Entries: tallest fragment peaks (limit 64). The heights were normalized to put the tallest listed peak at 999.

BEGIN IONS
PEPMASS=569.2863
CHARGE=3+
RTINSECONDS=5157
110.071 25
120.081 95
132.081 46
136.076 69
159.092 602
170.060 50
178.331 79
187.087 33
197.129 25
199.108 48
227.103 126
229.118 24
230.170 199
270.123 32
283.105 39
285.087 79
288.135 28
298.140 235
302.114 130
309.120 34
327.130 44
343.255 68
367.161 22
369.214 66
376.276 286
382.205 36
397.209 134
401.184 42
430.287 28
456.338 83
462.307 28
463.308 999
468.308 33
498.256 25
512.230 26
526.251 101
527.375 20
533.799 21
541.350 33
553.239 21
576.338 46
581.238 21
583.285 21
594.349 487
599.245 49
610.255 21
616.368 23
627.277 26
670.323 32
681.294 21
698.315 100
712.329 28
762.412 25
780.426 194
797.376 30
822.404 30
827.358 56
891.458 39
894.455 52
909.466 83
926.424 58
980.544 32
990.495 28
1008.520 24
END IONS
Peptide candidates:
1) WDVPEAVEWMSK(+229.16) [secure]
Chemical formula: C76[13C]4H117N16[15N]O22S
Theoretical neutral mass: 1704.8384 Da
Bonds covered: 9 of 11
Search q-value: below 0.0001
Source protein: Mitochondrial enolase superfamily member 1 (ENOSF1, Q7L5Y1)
Protein positions: 255-266
Protein's organism: Homo sapiens
Order taken from the database: W1-D2, P4-E5
Fragment assignments: 159.092 imm(W); 197.129 internal VP; 199.108 internal PE-28; 227.103 internal PE; 229.118 internal VE; 230.170 intact tag; 298.140 internal PEA; 302.114 b2; 376.276 y1; 382.205 y4-17(2+); 397.209 internal VPEA; 401.184 b3; 463.308 y2; 526.251 internal PEAVE; 576.338 y3-18; 594.349 y3; 627.277 b5; 670.323 a6; 698.315 b6; 712.329 internal PEAVEW; 762.412 y4-18; 780.426 y4; 797.376 b7; 891.458 y5-18; 909.466 y5; 926.424 b8

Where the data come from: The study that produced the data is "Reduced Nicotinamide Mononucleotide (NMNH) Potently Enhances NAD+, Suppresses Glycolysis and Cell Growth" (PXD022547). The sample originates from Homo sapiens. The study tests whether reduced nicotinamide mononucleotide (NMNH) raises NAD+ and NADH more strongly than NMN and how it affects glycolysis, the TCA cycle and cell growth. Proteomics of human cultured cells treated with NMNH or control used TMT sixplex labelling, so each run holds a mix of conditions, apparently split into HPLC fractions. The sample: material: cultured cells. The proteins underwent trypsin digestion. Mass spectrometer Orbitrap Fusion Lumos, fragmentation HCD.